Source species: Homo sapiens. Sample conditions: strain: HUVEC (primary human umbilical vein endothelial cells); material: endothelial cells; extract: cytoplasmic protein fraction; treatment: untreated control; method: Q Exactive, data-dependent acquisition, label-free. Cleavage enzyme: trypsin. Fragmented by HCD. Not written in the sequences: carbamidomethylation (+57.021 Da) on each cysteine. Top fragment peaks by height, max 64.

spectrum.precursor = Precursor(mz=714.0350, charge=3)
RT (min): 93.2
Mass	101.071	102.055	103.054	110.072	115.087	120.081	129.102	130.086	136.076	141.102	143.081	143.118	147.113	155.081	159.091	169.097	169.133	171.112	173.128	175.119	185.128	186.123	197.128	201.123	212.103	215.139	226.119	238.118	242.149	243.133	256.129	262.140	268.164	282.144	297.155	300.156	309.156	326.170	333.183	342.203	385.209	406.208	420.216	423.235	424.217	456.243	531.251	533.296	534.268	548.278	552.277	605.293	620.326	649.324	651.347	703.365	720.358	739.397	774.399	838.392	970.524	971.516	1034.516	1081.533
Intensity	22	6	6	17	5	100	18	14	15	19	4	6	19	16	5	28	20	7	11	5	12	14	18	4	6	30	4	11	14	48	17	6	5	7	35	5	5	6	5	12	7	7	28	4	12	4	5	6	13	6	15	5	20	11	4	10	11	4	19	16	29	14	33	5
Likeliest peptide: LEVAAAPGTPAQPVAM(+15.99)SLSADK (0.90)
Modifications: oxidation on M16; Elemental formula: C92H154N24O32S; Error: -2.3 ppm; Intensity explained: 52%; Protein: COMM domain-containing protein 4 (COMMD4, Q9H0A8); Species: Homo sapiens; Observed mass: 2139.083 Da; Residues whose order the peaks leave open: L1-E2, A4-Q12, P13-V14, A15-M16
Peak assignments:
101.071 → imm. Q
102.055 → imm. E
129.102 → y1-H2O+
130.086 → y1-NH3+
147.113 → y1+
215.139 → a2+
226.119 → APG internal
238.118 → PGT-H2O internal
242.149 → VAA internal
243.133 → b2+
256.129 → PGT internal
262.140 → y2+
268.164 → PVA internal
282.144 → EVA-H2O internal
297.155 → PAQ internal
300.156 → EVA internal
333.183 → y3+
342.203 → b3+
420.216 → y4+
424.217 → PGTPA internal
533.296 → y5+
552.277 → PGTPAQ internal
620.326 → y6+
703.365 → y7-CH4SO+
774.399 → y8-CH4SO+
838.392 → y8+
970.524 → y10-CH4SO+
1034.516 → y10+